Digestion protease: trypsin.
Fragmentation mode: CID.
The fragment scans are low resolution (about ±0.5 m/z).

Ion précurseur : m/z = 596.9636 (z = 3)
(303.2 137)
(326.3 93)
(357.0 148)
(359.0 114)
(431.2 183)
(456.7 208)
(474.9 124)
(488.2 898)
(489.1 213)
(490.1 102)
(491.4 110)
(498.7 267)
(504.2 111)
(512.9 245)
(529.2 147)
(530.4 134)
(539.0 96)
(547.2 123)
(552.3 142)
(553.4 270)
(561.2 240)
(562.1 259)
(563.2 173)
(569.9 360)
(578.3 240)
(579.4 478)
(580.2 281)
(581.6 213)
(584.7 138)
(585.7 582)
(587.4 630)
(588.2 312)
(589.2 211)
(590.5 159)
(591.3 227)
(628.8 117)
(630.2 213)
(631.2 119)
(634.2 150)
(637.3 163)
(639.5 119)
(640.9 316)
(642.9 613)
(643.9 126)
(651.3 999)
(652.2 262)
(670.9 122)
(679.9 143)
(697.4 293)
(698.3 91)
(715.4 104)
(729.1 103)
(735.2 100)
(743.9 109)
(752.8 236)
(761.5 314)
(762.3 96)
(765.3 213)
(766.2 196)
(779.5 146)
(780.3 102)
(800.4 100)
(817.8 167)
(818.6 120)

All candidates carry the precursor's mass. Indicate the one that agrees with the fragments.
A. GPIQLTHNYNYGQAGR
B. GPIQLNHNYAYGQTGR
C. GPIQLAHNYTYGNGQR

Option A. b and y ions that find a matching peak: 16 for A, 7 for B and 10 for C.

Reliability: 99%
Matched peaks: y3 303.2; y4 or b8^2+ 431.2; y5 488.2; y5 isotope 489.1; b10^2+ 569.9; y10^2+ 590.5; y11^2+ 640.9; y6 or b11^2+ 651.3; b12^2+ 679.9; y12^2+ 697.4; b13^2+ 743.9; y13^2+ 761.5; y7 765.3; b14^2+ 779.5; y14^2+ 817.8